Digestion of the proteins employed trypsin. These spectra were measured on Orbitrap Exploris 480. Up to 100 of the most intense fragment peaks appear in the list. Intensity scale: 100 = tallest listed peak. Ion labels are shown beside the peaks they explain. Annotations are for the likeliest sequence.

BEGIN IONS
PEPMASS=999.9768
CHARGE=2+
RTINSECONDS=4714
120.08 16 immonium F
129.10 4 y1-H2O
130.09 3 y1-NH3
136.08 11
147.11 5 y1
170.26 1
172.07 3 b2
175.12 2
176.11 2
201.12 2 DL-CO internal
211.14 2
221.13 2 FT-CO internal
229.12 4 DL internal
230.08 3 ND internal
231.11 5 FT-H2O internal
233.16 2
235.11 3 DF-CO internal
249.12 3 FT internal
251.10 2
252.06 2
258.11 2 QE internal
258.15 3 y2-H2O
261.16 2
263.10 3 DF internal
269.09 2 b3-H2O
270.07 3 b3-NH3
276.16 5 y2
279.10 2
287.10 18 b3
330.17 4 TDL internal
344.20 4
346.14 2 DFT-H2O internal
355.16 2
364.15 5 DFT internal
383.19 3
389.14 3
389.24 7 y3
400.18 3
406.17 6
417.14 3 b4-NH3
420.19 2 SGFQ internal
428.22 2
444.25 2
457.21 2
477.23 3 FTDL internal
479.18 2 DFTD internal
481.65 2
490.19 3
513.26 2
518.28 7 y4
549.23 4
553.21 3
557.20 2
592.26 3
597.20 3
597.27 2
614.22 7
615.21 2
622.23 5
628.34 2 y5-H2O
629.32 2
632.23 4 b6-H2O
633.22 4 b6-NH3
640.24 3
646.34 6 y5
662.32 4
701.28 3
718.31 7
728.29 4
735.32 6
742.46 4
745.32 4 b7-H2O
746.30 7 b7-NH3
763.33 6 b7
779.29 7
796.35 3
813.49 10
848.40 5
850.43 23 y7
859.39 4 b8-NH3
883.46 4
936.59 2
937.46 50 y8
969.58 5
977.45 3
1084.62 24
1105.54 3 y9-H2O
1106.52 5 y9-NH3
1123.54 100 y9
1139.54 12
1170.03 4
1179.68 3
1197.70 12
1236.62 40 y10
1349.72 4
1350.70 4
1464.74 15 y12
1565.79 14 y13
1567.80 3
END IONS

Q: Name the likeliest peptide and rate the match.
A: GNDFTDLIWSGFQELEK 99%

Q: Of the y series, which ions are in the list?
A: y1, y2, y3, y4, y5, y7, y8, y9, y10, y12 and y13.

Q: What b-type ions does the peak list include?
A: b2, b3 and b7.